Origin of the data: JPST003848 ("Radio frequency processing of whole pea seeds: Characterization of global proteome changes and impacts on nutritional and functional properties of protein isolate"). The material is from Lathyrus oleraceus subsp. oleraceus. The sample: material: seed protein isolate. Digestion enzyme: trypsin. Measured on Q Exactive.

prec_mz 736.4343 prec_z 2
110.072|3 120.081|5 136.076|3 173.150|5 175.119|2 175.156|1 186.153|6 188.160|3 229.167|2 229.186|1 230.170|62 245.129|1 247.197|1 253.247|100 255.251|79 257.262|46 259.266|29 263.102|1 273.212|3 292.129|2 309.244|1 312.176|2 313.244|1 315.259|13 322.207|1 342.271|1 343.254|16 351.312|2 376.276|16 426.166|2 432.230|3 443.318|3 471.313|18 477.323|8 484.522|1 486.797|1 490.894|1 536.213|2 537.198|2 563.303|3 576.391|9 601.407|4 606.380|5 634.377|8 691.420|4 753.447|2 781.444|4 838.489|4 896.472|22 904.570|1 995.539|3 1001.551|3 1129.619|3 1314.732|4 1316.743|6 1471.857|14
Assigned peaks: Imm-F = 120.081 | Imm-Y = 136.076 | cleaved tag = 230.170 | a1 = 315.259 | b1 = 343.254 | y1 = 376.276 | int. YFD = 426.166 | a2 = 443.318 | b2 = 471.313 | y2 = 477.323 | y3 = 576.391 | a3 = 606.380 | b3 = 634.377 | y4 = 691.420 | a4 = 753.447 | b4 = 781.444 | y5 = 838.489 | b5 = 896.472 | b6 = 995.539 | y6 = 1001.551 | y7 = 1129.619 | p = 1471.857
Top hit: [+229.1629]-LQYFDVTK[+229.1629] (99%)
PTMs: a TMT 6/10/11-plex tag on the N-terminus and a TMT 6/10/11-plex tag on K8
Share of listed intensity explained: 41%
Bond coverage: 7 of 7
Protein: Phospholipase D (KIW84_077038, A0A9D5A072)
Organism: Pisum sativum
Neutral mass: 1470.854 Da
Order not fixed by the main ion series: none